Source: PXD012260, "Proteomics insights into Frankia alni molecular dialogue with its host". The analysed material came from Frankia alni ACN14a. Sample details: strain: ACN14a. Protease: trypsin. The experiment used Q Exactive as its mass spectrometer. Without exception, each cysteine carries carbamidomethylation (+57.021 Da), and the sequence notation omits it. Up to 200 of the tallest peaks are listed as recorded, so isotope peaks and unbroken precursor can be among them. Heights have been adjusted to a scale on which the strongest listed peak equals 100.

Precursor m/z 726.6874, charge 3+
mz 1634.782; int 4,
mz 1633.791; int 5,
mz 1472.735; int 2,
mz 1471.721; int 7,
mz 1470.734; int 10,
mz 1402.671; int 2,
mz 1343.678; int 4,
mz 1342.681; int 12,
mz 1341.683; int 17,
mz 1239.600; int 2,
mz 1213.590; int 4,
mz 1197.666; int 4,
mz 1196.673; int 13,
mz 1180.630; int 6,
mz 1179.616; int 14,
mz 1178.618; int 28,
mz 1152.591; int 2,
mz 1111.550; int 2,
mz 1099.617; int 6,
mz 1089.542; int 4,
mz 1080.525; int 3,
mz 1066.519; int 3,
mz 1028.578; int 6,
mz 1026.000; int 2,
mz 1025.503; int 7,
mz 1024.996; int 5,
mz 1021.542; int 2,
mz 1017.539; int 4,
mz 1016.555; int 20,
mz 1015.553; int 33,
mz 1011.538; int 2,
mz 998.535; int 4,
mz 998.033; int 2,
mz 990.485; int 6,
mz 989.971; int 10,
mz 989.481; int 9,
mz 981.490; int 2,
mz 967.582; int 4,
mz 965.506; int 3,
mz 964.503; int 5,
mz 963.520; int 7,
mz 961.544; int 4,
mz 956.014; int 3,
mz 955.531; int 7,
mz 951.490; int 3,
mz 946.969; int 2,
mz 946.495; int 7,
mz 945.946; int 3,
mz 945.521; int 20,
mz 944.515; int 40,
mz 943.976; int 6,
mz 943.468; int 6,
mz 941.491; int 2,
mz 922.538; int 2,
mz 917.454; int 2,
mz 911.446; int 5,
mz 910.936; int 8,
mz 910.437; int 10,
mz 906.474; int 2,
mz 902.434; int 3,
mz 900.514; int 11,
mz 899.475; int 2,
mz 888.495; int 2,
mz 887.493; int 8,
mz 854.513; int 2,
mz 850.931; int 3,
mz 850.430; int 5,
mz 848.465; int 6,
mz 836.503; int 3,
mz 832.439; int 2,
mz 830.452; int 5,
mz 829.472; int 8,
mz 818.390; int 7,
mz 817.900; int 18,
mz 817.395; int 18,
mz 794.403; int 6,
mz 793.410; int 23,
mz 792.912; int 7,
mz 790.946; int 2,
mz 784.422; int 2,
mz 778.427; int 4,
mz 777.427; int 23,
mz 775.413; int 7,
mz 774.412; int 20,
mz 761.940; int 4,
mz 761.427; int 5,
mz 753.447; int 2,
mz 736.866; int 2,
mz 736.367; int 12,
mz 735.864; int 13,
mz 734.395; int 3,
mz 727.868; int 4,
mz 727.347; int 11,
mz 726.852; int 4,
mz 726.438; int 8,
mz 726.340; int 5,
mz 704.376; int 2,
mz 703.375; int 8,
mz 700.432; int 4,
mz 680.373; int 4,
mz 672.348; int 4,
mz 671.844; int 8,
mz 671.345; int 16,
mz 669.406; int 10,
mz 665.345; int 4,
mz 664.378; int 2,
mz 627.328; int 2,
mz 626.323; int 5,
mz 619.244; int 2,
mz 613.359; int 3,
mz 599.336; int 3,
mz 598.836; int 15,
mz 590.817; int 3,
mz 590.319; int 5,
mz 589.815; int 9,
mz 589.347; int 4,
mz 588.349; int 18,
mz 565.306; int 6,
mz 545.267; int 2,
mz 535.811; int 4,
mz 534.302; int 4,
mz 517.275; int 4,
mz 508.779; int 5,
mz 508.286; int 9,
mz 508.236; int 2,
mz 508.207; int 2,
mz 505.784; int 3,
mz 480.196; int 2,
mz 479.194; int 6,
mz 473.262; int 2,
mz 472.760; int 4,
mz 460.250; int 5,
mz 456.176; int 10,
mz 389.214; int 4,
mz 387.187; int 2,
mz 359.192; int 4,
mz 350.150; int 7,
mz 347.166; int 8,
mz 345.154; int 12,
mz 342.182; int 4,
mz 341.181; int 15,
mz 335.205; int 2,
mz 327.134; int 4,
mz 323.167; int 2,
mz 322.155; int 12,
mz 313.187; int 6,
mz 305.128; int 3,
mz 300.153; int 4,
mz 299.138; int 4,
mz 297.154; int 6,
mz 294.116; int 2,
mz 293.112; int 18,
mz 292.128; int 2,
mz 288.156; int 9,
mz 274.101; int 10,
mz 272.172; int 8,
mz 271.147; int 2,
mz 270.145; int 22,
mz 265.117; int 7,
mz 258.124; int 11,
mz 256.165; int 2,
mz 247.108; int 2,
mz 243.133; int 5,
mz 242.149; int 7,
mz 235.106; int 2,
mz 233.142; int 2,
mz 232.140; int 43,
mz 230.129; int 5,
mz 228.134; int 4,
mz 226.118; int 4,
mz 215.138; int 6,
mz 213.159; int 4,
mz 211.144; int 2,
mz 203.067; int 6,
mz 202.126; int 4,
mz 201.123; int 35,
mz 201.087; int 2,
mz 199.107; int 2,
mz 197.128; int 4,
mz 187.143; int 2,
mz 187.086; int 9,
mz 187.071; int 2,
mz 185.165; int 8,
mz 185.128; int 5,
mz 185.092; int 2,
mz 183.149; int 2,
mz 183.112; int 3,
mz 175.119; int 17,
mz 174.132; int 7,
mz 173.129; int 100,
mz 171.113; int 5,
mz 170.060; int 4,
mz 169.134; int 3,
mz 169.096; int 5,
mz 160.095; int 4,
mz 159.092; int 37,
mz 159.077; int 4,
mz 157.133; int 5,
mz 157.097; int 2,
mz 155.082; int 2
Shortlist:
#1 SLSAWYEYYAGLADKIDGR (0.99)
Modified residues: none
Chemical formula: C100H144N24O31
Backbone bonds with an ion: 17 of 18
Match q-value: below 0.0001
Protein's organism: Frankia alni
Neutral mass: 2177.040 Da
Stretches of unproven order: S1-L2
What each peak is:
ion	m/z
a2	173.129
y2	232.140
y9	944.515
immonium W	159.092
b2	201.123
y10	1015.553
y11	1178.618
b3-H2O	270.145
y10 13C	1016.555
y7	774.412
y9 13C	945.521
y5	588.349
y14^2+	817.395
internal YE	293.112
y14^2+ 13C	817.900
y12	1341.683
y1	175.119
y12^2+	671.345
b4-H2O	341.181
y11 13C	1179.616
y13^2+	735.864
y13^2+ 13C	736.367
y12 13C	1342.681
internal SAW	345.154
internal WY-CO	322.155
internal AW	258.124
y15^2+	910.437
internal YEY	456.176
y13	1470.734
y17^2+	989.481
b3	288.156
y10^2+	508.286
y11^2+	589.815
y6	703.375
y12^2+ 13C	671.844
y3	347.166
y15^2+ 13C	910.936
y8	887.493
y7 13C	775.413
internal YE-CO	265.117
a2 13C	174.132
internal AGL	242.149
internal WY	350.150
internal WYE	479.194
internal AGLA	313.187
y11 13C2	1180.630
y14	1633.791
y11^2+ 13C	590.319
internal LA	185.128
internal AW-CO	230.129
internal LA-CO	157.133
y4	460.250
internal GL	171.113
y9^2+	472.760
internal SA	159.077
y14 13C	1634.782
y5 13C	589.347
b4-H2O 13C	342.182
internal YY-CO	299.138
internal LAD	300.153
b2 13C	202.126
b4	359.192
a5	517.275
immonium W 13C	160.095
y12 13C2	1343.678
internal YY	327.134
y12^2+ 13C2	672.348
y10-NH3	998.535
y16^2+	945.946
b2-H2O	183.112
y11^2+ 13C2	590.817
internal AD	187.071
internal YE 13C	294.116
y13^2+ 13C2	736.866
y9^2+ 13C	473.262
internal YAG	292.128
y6 13C	704.376
internal YEYY	619.244
b3-H2O 13C	271.147
y2 13C	233.142
internal YA	235.106
y8 13C	888.495
internal WYE 13C	480.196
b5	545.267